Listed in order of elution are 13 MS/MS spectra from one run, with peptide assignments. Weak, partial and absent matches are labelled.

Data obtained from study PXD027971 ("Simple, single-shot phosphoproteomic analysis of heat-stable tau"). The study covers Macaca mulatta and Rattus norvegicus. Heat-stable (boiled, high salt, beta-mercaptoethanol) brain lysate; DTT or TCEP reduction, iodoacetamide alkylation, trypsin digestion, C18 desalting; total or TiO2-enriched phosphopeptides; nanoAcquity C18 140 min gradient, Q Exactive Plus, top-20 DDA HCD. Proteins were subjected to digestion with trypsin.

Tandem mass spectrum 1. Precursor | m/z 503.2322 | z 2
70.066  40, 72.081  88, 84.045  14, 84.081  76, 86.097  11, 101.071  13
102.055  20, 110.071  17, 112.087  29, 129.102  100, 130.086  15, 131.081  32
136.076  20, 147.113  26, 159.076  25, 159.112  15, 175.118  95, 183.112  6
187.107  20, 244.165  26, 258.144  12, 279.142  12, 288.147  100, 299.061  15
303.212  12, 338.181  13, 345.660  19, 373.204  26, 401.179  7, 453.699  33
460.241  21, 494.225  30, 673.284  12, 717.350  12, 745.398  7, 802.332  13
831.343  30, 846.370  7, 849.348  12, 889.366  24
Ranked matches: unassigned

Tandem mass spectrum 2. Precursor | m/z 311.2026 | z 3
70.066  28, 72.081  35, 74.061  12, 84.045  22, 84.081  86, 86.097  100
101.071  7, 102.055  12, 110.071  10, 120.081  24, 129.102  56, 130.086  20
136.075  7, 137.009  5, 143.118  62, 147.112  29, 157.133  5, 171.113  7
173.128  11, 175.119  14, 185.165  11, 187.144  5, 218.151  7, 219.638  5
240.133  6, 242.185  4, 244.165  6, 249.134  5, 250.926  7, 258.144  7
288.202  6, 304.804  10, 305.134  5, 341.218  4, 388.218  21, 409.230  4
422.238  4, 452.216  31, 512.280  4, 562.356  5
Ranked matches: unidentified

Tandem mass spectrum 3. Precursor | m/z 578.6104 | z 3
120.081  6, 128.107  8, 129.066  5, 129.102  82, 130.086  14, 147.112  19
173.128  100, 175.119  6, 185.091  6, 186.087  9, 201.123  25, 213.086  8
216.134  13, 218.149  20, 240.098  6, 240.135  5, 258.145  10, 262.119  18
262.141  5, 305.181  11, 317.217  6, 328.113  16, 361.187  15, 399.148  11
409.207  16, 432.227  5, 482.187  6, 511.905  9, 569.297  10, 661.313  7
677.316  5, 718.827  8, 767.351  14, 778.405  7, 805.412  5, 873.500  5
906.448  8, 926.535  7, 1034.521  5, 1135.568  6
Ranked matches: unknown

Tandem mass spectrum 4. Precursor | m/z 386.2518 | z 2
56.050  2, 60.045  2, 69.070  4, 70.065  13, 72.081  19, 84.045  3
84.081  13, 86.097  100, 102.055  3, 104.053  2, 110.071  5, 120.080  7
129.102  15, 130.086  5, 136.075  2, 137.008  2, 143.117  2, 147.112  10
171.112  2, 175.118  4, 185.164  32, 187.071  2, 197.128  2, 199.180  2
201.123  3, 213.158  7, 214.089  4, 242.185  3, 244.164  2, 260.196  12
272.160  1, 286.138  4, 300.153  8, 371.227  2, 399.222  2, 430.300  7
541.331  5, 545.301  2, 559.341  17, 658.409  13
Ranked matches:
* IVEGILK: 0.70
* LVEGLLK: 0.30
Explained peaks (best match): y1 147.112, y2 260.196, y4 430.300, y5 559.341, y6 658.409, b2 213.158, b4 399.222, y1-H2O 129.102, y1-NH3 130.086, y2-H2O 242.185, y5-H2O 541.331, a2 185.164, a4 371.227, GI-CO internal 143.117, GI internal 171.112, EG internal 187.071, VEG internal 286.138, EGI internal 300.153, V immonium 72.081, E-H2O immonium 84.045, K-NH3 immonium 84.081, L/I immonium 86.097, E immonium 102.055

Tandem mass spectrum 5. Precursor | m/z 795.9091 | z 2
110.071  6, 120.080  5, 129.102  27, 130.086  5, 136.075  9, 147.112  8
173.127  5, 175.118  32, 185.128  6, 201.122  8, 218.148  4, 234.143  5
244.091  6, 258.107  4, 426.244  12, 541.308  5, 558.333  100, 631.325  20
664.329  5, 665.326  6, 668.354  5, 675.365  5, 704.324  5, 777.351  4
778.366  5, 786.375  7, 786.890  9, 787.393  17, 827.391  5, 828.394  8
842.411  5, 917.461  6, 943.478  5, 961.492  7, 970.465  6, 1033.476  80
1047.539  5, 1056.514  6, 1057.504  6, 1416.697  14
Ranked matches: no reliable match

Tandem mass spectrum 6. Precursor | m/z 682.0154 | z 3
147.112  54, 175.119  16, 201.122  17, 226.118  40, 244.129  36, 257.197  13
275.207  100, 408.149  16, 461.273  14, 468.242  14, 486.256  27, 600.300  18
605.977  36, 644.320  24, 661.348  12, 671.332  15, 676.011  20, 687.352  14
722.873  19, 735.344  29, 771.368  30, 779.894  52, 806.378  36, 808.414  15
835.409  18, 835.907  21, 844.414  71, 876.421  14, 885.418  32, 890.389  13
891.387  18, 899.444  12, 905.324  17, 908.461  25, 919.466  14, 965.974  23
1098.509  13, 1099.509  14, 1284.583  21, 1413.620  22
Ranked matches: not identified

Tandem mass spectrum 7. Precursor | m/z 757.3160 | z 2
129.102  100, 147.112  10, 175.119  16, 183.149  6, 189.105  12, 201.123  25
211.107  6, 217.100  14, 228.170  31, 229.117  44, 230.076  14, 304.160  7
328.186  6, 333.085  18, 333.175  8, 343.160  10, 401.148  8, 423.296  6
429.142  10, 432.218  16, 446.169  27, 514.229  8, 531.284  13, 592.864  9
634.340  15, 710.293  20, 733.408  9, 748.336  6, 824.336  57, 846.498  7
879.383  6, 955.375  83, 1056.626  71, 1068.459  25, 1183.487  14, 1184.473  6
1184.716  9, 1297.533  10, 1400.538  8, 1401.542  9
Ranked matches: unidentified
Some peaks fit a peptide that may have been co-isolated: EVVKPLLVSTLGEK (2+, m/z 756.46): y1 147.112, b2 229.117, b3 328.186, y3 333.175, y6 634.340, y7 733.408, y8 846.498, y10 1056.626

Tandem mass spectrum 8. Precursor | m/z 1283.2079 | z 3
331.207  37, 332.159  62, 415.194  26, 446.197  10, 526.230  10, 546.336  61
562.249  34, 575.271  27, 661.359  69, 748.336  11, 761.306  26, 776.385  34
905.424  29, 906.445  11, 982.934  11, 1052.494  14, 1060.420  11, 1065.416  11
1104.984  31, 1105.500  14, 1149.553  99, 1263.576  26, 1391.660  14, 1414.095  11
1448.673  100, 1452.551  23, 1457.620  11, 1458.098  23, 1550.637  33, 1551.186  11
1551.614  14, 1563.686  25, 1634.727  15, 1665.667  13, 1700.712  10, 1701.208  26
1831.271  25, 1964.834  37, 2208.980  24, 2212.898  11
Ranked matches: no confident match

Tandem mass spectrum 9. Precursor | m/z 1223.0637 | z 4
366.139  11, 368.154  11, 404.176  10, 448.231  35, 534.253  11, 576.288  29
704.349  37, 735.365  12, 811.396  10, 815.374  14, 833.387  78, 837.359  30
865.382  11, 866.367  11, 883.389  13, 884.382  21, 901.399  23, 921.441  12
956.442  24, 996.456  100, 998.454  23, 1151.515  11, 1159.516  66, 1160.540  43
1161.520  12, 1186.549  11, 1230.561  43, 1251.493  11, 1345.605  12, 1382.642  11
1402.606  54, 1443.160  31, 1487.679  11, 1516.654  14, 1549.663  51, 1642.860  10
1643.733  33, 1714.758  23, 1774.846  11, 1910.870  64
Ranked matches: no confident match

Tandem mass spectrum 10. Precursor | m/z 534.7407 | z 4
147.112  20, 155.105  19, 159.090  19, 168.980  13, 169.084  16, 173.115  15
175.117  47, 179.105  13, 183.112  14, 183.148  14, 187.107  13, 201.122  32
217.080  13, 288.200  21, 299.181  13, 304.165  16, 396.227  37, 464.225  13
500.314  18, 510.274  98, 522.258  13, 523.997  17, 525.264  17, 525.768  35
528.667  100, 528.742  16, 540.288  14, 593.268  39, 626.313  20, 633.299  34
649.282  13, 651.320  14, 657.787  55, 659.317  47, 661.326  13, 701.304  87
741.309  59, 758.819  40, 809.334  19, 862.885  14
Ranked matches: no peptide assigned

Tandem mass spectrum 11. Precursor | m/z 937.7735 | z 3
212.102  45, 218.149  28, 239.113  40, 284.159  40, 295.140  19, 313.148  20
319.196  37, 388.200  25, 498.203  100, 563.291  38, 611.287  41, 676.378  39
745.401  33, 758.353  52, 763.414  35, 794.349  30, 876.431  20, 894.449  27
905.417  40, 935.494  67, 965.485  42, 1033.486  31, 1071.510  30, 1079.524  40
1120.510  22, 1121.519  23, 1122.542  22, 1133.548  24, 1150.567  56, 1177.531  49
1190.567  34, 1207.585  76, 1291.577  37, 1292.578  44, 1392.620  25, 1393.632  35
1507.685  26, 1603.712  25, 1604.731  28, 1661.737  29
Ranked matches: unidentified

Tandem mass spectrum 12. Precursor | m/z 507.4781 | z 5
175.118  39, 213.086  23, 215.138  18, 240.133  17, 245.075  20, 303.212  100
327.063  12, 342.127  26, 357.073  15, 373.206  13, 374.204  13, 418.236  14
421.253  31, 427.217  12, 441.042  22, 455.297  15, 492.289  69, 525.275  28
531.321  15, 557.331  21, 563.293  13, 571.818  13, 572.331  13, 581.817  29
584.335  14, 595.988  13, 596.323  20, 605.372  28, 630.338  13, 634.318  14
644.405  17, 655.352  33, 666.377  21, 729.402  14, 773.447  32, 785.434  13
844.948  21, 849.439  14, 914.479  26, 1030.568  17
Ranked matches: unknown

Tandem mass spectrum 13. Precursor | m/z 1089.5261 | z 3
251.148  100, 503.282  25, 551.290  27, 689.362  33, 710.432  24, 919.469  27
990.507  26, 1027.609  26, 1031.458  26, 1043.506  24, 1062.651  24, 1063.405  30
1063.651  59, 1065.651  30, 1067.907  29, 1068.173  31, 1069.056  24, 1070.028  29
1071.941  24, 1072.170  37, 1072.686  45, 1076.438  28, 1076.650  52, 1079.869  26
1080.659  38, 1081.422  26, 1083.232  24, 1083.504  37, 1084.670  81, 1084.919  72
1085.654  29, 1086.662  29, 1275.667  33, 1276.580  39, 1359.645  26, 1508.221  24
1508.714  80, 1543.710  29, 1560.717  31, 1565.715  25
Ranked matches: unidentified